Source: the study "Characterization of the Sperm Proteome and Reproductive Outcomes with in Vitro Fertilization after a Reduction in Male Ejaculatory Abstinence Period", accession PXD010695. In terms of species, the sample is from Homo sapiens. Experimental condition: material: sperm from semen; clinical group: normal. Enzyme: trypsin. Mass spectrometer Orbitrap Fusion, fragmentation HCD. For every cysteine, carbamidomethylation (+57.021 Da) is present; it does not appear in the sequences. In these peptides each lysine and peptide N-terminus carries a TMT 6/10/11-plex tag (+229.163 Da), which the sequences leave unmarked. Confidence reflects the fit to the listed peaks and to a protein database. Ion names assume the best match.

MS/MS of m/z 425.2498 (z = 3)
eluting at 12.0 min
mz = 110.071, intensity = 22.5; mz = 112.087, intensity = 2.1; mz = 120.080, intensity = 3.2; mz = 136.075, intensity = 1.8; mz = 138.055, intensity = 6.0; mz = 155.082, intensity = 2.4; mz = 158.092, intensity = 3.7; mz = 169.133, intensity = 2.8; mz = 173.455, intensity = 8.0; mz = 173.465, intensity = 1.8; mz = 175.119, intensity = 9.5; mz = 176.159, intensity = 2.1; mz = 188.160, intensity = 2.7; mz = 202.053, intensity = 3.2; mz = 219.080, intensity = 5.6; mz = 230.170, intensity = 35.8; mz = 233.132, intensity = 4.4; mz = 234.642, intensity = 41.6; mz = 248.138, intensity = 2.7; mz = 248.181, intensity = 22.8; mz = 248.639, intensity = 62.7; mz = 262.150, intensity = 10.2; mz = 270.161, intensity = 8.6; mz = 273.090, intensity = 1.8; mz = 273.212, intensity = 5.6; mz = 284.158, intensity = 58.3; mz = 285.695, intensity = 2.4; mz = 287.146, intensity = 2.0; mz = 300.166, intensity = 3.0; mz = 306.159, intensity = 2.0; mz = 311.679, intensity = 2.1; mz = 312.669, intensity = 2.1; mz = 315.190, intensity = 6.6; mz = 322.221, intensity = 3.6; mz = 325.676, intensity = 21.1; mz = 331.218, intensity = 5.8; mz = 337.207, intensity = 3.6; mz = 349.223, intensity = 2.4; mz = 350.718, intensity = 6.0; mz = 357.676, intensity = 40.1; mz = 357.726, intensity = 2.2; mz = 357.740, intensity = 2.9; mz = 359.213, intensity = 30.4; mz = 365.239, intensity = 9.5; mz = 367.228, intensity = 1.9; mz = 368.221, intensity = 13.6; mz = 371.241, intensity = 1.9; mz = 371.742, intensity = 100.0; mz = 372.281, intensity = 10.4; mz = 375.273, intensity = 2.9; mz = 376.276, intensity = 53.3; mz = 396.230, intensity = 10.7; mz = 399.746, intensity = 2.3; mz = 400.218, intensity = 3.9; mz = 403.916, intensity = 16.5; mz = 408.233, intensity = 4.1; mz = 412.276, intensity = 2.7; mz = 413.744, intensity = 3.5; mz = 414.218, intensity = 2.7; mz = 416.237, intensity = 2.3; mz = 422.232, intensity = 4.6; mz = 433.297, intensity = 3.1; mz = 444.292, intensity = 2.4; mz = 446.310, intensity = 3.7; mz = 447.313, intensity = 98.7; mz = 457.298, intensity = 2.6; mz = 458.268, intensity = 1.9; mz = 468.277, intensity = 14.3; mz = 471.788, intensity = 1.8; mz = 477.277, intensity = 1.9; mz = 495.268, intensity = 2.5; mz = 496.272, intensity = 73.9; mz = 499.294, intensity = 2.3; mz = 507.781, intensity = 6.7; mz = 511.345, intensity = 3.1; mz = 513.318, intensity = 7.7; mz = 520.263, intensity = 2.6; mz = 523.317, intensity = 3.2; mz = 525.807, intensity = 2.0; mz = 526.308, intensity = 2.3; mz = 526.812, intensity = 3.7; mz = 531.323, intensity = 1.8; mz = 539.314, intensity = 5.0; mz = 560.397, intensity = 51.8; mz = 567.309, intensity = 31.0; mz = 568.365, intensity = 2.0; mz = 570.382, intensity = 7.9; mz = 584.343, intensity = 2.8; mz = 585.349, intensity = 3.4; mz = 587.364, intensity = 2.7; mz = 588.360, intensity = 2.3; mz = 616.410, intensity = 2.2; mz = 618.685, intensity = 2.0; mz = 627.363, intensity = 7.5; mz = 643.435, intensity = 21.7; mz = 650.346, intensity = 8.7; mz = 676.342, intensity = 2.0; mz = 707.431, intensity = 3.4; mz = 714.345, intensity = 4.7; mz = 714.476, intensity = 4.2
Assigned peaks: 110.071 = imm(H); 219.080 = internal AM[+15.9949]; 230.170 = intact tag; 248.639 = b2^2; 284.158 = b3^2; 331.218 = a1; 357.676 = b4^2; 359.213 = b1; 376.276 = y1; 403.916 = prec-64^3; 414.218 = b5^2; 447.313 = y2; 458.268 = y6^2; 468.277 = a2; 496.272 = b2; 539.314 = a3; 560.397 = y3; 567.309 = b3; 643.435 = y4-64; 650.346 = b4-64; 707.431 = y4; 714.345 = b4; 714.476 = y5-64
Interpretation: EHAM[+15.9949]LAK
ID confidence: 0.99
Close rivals: -
Calculated mass: 1272.7266 Da | Error: +0.8 ppm | Intensity explained: 58% | Bonds covered: 6 of 6 | Observed mass: 1272.728 Da | Residues whose order the peaks leave open: none